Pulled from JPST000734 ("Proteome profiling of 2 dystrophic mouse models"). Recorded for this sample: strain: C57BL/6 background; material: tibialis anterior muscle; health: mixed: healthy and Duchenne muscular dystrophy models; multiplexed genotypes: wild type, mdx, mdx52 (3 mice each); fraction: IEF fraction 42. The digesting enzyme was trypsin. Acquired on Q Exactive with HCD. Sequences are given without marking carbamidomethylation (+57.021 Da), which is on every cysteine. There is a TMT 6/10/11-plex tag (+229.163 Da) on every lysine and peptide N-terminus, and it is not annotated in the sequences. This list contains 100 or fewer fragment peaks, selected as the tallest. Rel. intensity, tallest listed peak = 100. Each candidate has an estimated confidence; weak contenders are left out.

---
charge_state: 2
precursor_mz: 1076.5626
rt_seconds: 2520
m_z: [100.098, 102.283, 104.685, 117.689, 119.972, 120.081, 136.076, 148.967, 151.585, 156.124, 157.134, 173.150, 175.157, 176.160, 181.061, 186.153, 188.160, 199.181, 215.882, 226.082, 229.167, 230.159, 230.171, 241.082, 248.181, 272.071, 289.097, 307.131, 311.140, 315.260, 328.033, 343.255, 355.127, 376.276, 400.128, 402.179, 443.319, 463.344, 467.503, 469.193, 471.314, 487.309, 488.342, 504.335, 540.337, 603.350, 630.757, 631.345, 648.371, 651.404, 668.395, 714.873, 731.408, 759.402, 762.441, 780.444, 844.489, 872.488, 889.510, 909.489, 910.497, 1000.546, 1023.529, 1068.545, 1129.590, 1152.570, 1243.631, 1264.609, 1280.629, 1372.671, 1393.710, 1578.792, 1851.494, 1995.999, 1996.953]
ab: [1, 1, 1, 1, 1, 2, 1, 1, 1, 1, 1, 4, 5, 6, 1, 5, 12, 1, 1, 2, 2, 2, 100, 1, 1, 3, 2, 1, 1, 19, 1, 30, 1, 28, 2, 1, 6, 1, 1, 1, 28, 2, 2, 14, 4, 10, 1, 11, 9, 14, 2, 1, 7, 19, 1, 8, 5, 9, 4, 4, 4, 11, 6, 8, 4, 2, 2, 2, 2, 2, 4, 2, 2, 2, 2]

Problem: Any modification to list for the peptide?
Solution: No, there is none to report.

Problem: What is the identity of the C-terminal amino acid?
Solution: K = lysine.

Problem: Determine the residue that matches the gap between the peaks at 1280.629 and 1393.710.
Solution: Difference 113.081, in line with leucine or isoleucine (L/I) (residue mass 113.084).

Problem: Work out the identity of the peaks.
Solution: y1 +K = 376.28, y2 +Q = 504.34, y3 +F = 651.40, y4 +E = 780.44, y5 +E = 909.49, y6 +N = 1023.53, y7 +E = 1152.57, y8 +Q = 1280.63, y9 +L = 1393.71, b1 +L = 343.26, b2 +Q = 471.31, b3 +C = 631.35, b4 +Q = 759.40, b5 +L = 872.49, b6 +Q = 1000.55, b7 +E = 1129.59, b8 +N = 1243.63, b9 +E = 1372.67, y2-NH3 = 487.31, y4-H2O = 762.44, a1 = 315.26, a2 = 443.32, a3 = 603.35, a4 = 731.41, a5 = 844.49, internal-QC = 289.10, internal-CQL = 402.18, immonium F = 120.08, intact tag = 230.17, y5+i = 910.50

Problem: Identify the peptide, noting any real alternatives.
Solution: LQCQLQENEEFQK - 99%